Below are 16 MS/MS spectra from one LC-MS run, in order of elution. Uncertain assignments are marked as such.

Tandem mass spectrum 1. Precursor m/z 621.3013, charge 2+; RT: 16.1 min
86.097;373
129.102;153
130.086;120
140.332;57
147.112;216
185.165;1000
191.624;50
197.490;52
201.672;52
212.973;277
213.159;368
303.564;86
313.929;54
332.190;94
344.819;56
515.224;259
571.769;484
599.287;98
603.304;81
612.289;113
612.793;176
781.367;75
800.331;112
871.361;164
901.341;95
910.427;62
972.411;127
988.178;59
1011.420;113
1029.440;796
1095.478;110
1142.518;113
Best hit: VLGTASTEEGQK with a sodium ion in place of a proton (+21.982 Da); the site is not settled (90%)
Matched peaks:
immonium L/I 86.097
y1-H2O 129.102
y1-NH3 130.086
y1 147.112
a2 185.165
b2 213.159
y3 332.190
y10²⁺ 515.224
y11²⁺ 571.769
precursor-H2O²⁺ 612.289
precursor-NH3²⁺ 612.793
b8 781.367
y7 800.331
y8 871.361
b9 910.427
y9 972.411
y10-H2O 1011.420
y10 1029.440
b11 1095.478
y11 1142.518

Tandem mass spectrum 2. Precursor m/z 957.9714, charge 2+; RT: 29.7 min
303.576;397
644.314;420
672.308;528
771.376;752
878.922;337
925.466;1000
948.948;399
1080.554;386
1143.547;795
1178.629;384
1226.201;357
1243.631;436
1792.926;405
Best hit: SGVYQHVSGEIM(+15.99)GGHAIR isolated at M+1 (60%)
Matched peaks:
a6 644.314
b6 672.308
b7 771.376
precursor-CH4SO²⁺ 925.466
precursor-NH3²⁺ 948.948
y11 1143.547
y12-CH4SO 1178.629

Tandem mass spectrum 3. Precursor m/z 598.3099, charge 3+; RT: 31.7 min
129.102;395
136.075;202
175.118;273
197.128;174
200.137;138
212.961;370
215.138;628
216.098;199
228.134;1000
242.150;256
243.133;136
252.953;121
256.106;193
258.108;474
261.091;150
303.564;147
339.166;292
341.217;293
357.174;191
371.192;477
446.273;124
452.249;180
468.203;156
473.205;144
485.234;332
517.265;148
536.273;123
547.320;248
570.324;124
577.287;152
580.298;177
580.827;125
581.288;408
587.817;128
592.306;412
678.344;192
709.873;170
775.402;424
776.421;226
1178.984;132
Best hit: EIMEEKKEEVTGTLR isolated at M+1 (85%)
Matched peaks:
y1 175.118
a2 215.138
b2 243.133
y4 446.273
y13³⁺ 517.265
y5 547.320
y10²⁺ 580.827
precursor-NH3³⁺ 592.306
y12²⁺ 709.873
y13²⁺ 775.402

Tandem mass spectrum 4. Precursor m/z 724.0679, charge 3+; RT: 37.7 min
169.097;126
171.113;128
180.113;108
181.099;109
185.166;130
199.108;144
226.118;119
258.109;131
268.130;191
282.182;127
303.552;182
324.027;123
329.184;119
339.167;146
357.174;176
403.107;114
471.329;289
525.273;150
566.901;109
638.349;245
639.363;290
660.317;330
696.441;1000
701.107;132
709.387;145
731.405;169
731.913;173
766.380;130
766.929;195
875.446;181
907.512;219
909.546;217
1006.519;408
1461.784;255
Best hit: PTSAPAIAPSPAAEGGVPGAPVKK (90%)
Matched peaks:
internal AP 169.097
a2 171.113
b2-H2O 181.099
b2 199.108
internal PGA 226.118
internal AEG 258.109
b3-H2O 268.130
internal PAI 282.182
a4 329.184
b4-H2O 339.167
b4 357.174
y4 471.329
b6 525.273
b7 638.349
y14²⁺ 639.363
y7 696.441
b8 709.387
y16²⁺ 731.405
y16²⁺ iso1 731.913
y17²⁺ 766.929
y20²⁺ 907.512
y10 909.546
y16 1461.784

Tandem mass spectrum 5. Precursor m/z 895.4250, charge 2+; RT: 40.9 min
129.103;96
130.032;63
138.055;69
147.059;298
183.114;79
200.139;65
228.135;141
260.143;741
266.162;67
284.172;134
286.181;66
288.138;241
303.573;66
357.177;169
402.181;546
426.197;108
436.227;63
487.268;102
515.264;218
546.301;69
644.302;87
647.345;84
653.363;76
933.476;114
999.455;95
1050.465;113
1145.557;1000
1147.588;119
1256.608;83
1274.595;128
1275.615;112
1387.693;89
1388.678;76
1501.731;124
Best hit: C(+71.04)INLEPDNATTYVHK isolated at M+1 (90%)
Matched peaks:
y1-H2O 129.103
a1 147.059
internal IN-CO 200.139
internal IN 228.135
a2 260.143
y2-H2O 266.162
y2 284.172
b2 288.138
internal NLE 357.177
b3 402.181
a4 487.268
b4 515.264
y4 546.301
b5 644.302
y5 647.345
y8 933.476
y10 1145.557
y11-H2O 1256.608
y11 1274.595
y12 1387.693
y13 1501.731

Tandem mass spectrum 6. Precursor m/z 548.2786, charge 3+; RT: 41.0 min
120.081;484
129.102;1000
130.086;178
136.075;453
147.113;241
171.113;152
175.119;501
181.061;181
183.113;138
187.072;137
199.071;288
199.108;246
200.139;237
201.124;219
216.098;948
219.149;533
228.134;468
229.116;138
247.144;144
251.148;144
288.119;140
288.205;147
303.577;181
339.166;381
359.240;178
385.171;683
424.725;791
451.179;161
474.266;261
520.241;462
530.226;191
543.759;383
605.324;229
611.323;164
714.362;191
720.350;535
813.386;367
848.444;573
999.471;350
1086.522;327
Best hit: SQLNLSSVSDHDALR isolated at M+1 (95%)
Matched peaks:
y1 175.119
b2-NH3 199.071
b2 216.098
y2 288.205
y3 359.240
y4 474.266
y10²⁺ 543.759
y5 611.323
y7 813.386
y9 999.471
y10 1086.522

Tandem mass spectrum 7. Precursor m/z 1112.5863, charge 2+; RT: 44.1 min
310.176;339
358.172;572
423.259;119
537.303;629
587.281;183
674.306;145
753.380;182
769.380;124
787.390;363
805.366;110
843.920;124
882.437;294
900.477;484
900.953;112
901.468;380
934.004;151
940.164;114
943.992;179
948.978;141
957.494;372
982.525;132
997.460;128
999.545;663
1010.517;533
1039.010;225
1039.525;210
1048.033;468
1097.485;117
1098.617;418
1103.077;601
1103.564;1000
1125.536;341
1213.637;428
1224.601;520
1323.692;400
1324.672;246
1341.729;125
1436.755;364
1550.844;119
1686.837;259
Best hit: KGGDQTSLLVVDKETDNIYK isolated at M+1 (99%)
Matched peaks:
y2 310.176
b4 358.172
y3 423.259
y4 537.303
b6 587.281
b7 674.306
y6 753.380
b8-H2O 769.380
b8 787.390
b16²⁺ 843.920
y7 882.437
b9 900.477
b17²⁺ 900.953
b18-NH3²⁺ 948.978
b18²⁺ 957.494
b10-NH3 982.525
b10 999.545
y8 1010.517
b19²⁺ 1039.010
y19-NH3²⁺ 1039.525
y19²⁺ 1048.033
b11 1098.617
precursor-H2O²⁺ 1103.077
precursor-NH3²⁺ 1103.564
y9 1125.536
b12 1213.637
y10 1224.601
y11 1323.692
b13 1341.729
y12 1436.755
b16 1686.837

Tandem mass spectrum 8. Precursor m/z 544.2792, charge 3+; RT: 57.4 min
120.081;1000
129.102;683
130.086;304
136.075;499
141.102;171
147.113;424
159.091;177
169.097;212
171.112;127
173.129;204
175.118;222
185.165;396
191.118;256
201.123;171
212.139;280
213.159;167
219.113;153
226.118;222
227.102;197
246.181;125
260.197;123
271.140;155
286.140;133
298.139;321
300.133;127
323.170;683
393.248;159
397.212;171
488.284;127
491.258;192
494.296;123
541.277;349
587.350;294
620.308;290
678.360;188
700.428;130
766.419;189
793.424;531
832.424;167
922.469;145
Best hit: FAPPQPAEPW(+15.99)TFVK (75%)
Matched peaks:
immonium F 120.081
y1-H2O 129.102
y1-NH3 130.086
internal AP-CO 141.102
y1 147.113
immonium W 159.091
internal AP 169.097
a2 191.118
b2 219.113
internal PQ 226.118
internal EP 227.102
y2 246.181
internal PAE 298.139
internal PW(+15.99) 300.133
internal PPQ 323.170
y3 393.248
y6²⁺ 397.212
internal PPQPA 491.258
y4 494.296
b5 541.277
internal PPQPAE 620.308
y5-H2O 678.360
y6 793.424
y7 922.469

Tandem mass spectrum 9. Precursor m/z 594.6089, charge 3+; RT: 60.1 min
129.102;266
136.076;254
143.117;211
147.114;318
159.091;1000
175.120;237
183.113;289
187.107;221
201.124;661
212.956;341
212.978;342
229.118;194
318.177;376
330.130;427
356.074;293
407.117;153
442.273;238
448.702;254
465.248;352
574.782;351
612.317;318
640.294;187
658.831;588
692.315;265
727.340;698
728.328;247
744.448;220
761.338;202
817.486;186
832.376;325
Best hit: EVVC(+71.04)HASAWDFFNGK isolated at M+1 (99%)
Matched peaks:
y1-H2O 129.102
y1 147.114
immonium W 159.091
y2-NH3 187.107
a2 201.124
b2 229.118
y3 318.177
y7-NH3²⁺ 448.702
y4 465.248
y5 612.317
y11²⁺ 640.294
b6-H2O 692.315
y6 727.340

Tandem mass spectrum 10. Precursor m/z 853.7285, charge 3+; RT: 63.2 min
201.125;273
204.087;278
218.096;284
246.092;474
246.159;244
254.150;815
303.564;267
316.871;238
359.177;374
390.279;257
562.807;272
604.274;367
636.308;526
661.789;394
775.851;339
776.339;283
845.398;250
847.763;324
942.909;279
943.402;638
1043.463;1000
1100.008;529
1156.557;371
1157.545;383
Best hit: AC(+71.04)LISLGYDVEN(+0.98)DRQGDAEFNR isolated at M+2 (80%)
Matched peaks:
internal IS 201.125
a2 218.096
b2 246.092
b3 359.177
y10²⁺ 604.274
y5 636.308
y11²⁺ 661.789
y13²⁺ 775.851
y16²⁺ 943.402
y18²⁺ 1043.463
y19²⁺ 1100.008
y20²⁺ 1156.557

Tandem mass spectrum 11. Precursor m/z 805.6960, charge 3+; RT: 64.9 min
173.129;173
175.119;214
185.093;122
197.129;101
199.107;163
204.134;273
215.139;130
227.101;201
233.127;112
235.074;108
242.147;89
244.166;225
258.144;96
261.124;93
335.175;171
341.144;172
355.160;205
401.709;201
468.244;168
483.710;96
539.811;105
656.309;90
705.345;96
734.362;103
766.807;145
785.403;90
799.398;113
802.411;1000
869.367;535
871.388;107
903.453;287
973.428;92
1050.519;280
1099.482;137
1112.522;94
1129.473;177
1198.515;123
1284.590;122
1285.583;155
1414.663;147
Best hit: KYEEGFDPYSM(+15.99)FTPEQIMGK isolated at M+2 (90%)
Matched peaks:
internal TP 199.107
y2 204.134
internal PE 227.101
internal PY-CO 233.127
internal SM(+15.99) 235.074
internal QI 242.147
internal PY 261.124
y3 335.175
internal PEQ 355.160
y7²⁺ 401.709
internal PEQI 468.244
b8²⁺ 483.710
internal PEQIMG 656.309
y7 802.411
b7 869.367
y8 903.453
y9 1050.519
b9 1129.473
b10-H2O 1198.515
y11 1284.590
y11 iso1 1285.583

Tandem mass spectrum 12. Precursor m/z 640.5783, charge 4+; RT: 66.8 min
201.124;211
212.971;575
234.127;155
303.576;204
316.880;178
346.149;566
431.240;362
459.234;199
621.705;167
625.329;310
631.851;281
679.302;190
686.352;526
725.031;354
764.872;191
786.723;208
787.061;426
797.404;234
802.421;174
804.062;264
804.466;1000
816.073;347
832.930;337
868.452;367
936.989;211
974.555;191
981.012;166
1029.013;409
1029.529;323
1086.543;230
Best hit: LSSVDPSHAAVVNRFWLFGGNER isolated at M+1 (90%)
Matched peaks:
b2 201.124
y6 679.302
y18³⁺ 686.352
y21³⁺ 786.723
y21³⁺ iso1 787.061
y13²⁺ 797.404
y14²⁺ 832.930
y15²⁺ 868.452
y16²⁺ 936.989
y18²⁺ 1029.013
y19²⁺ 1086.543

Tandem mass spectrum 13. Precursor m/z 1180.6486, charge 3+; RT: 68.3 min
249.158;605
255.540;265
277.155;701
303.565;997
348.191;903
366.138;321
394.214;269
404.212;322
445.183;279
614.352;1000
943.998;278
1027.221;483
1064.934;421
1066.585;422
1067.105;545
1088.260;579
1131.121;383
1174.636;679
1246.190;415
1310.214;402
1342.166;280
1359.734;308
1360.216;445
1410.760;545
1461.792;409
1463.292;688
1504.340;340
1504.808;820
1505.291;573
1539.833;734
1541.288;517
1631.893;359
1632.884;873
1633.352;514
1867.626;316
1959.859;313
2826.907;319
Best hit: YIAIASTTVETKEPEKEIRPALELLEPIEQK isolated at M+1 (90%)
Matched peaks:
a2 249.158
b2 277.155
b3 348.191
y3 404.212
y5 614.352
y29³⁺ 1088.260
y19²⁺ 1131.121
precursor-NH3³⁺ 1174.636
y22²⁺ 1310.214
b26²⁺ 1463.292
y27²⁺ 1539.833
y29²⁺ 1631.893
b29²⁺ 1632.884

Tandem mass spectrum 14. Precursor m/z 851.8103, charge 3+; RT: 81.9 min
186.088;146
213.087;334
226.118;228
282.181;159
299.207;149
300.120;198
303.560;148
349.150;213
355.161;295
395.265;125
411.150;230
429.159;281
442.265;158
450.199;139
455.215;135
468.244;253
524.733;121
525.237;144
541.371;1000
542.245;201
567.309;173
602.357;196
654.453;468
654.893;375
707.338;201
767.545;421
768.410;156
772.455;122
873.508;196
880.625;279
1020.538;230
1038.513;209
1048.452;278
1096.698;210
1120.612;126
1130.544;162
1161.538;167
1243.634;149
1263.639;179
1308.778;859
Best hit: NAYTPQEIVGGIPDSELLLPALLK isolated at M+2 (90%)
Matched peaks:
b2 186.088
internal PD 213.087
internal PQ 226.118
internal LPA 282.181
internal PDS 300.120
b3 349.150
internal PQE 355.161
internal LLPA 395.265
internal PDSE 429.159
b4 450.199
internal PQEI 468.244
y5 541.371
internal PDSEL 542.245
y6 654.453
y12²⁺ 654.893
y7 767.545
y8 880.625
y10 1096.698
b11 1130.544
b12 1243.634
y12 1308.778

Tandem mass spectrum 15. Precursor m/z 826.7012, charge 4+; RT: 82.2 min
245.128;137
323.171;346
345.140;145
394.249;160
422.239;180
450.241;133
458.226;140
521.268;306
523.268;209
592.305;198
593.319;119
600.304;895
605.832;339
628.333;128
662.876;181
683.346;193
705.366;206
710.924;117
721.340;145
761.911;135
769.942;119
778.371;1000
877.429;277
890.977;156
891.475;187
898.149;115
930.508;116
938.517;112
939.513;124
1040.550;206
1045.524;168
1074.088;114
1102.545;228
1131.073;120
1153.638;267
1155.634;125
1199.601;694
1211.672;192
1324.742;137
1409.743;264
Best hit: VRGPDSAPFLLGLLTNELPLPGPAVGEASTSAR isolated at M+1 (85%)
Matched peaks:
internal PF 245.128
internal PGPA 323.171
internal TNE 345.140
internal PGPAV 422.239
internal LTNE 458.226
y5 521.268
y11²⁺ 523.268
y6 592.305
y13²⁺ 600.304
b12²⁺ 605.832
b7 683.346
y15²⁺ 705.366
y7 721.340
y16²⁺ 761.911
y8 778.371
y9 877.429
b17²⁺ 890.977
b17²⁺ iso1 891.475
b18-H2O²⁺ 938.517
b10 1040.550
y11 1045.524
y12 1102.545
b11 1153.638
y13 1199.601
y15 1409.743

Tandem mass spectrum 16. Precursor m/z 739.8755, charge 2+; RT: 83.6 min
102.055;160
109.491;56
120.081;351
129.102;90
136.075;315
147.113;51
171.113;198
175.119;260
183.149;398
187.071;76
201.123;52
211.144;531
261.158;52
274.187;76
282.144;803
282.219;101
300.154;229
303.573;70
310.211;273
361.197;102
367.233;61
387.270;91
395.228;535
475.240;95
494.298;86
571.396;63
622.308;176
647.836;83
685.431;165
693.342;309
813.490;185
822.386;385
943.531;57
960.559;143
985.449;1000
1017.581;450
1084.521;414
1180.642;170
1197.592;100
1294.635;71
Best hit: (+27.99)-GVPLVYEAFNWR (90%)
Matched peaks:
immonium E 102.055
immonium F 120.081
immonium Y 136.075
y1 175.119
internal PL-CO 183.149
internal PL 211.144
b3 282.144
internal VPL 310.211
y2 361.197
a4 367.233
b4 395.228
y3 475.240
b5 494.298
y4 622.308
y10²⁺ 647.836
y5 693.342
y6 822.386
y7 985.449
y8 1084.521
y9 1197.592

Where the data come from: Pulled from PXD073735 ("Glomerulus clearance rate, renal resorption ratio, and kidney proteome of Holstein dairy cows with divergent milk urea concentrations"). The analysed material came from Bos taurus. Experimental condition: strain: German Holstein; material: kidney cortex and medulla; medium: total mixed ration, 15% crude protein. Digest: trypsin. Acquisition instrument: Q Exactive HF.